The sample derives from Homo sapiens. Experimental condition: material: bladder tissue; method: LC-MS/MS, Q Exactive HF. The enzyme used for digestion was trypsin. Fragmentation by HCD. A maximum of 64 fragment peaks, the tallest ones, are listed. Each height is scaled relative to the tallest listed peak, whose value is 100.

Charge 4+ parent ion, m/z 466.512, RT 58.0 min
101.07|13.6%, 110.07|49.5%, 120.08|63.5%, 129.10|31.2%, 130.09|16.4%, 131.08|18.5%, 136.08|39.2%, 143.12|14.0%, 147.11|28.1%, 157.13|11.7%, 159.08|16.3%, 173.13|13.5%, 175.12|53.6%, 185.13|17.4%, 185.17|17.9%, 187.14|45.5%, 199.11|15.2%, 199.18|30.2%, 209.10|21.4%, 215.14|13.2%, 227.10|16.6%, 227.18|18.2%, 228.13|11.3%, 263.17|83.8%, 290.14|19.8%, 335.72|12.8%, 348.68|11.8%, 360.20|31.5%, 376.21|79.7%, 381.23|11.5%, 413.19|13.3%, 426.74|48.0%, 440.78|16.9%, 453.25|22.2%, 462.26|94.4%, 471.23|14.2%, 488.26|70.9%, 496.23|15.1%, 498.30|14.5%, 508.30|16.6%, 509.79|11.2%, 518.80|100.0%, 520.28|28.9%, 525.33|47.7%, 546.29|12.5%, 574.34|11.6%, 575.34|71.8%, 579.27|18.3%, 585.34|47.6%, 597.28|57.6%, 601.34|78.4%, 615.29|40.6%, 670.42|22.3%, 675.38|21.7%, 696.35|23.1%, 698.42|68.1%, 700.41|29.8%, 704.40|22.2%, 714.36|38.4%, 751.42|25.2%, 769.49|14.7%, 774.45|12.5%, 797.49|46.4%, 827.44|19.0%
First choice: HAGFTTVLLATPEPPRR
Conf.: 0.99
Modifications: none | Cleavages seen: 10 of 16 | Source protein: Transmembrane protein 102 (TMEM102, Q8N9M5) | Organism: Homo sapiens
Peak annotations: y9(2+) (518.80), y8(2+) (462.26), y4(2+) (263.17), y6(2+) (376.21), y10(2+) (575.34), F immonium (120.08), b6-18 (597.28), y1 (175.12), H immonium (110.07), y7(2+) (426.74), y4 (525.33), b6 (615.29), b7 (714.36), internal-LL-28 (199.18), y6 (751.42), b7-18 (696.35), y8-18(2+) (453.25), b2 (209.10), b8 (827.44), internal-LL (227.18), internal-LA (185.13), y4-17 (508.30), internal-PE (227.10), internal-TP (199.11), b5-18 (496.23), b4 (413.19), b7-18(2+) (348.68), internal-LA-28 (157.13), y9-18(2+) (509.79)